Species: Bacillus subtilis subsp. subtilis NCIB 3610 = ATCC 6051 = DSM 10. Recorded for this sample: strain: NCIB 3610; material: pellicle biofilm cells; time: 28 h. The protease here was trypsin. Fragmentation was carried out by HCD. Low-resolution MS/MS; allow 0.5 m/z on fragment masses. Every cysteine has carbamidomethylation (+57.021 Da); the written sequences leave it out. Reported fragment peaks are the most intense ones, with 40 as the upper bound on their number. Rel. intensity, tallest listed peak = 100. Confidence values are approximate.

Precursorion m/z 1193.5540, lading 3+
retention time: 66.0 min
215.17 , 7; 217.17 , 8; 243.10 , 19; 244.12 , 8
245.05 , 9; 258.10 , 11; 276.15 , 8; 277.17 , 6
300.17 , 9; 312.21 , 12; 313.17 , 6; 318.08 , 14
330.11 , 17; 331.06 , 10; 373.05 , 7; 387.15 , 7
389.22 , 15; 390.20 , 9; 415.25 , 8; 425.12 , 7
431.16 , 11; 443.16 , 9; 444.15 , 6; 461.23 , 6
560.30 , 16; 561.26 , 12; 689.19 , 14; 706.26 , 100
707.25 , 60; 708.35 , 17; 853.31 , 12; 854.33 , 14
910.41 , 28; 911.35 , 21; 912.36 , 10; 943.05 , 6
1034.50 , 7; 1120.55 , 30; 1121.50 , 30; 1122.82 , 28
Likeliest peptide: IESLMDEQSFEEFNQGMLSENPLGFPGYLEK (confidence 0.90)
Mods: none; Monoisotopic mass: 3577.6269 Da; Precursor error: +3.7 ppm; Explained intensity: 54%; Protein: Acetyl-coenzyme A carboxylase carboxyl transferase subunit beta (accD, C0SP93); Position in protein: 66-96; Protein's organism: Bacillus subtilis; Order taken from the database: I1-E2, M5-D6, E7-G16, M17-N21, P22-L23, P26-Y28, E30-K31
Fragment ions:
- y2, 276.15
- y3, 389.22
- y6, 706.26
- y7, 853.31
- y8, 910.41
- y10, 1120.55
- b2, 243.10
- b3, 330.11
- b4, 443.16
- b6, 689.19
- b16++, 943.05
- y2-H2O, 258.10
- b4-H2O, 425.12
- a2, 215.17
- y6 isotope, 707.25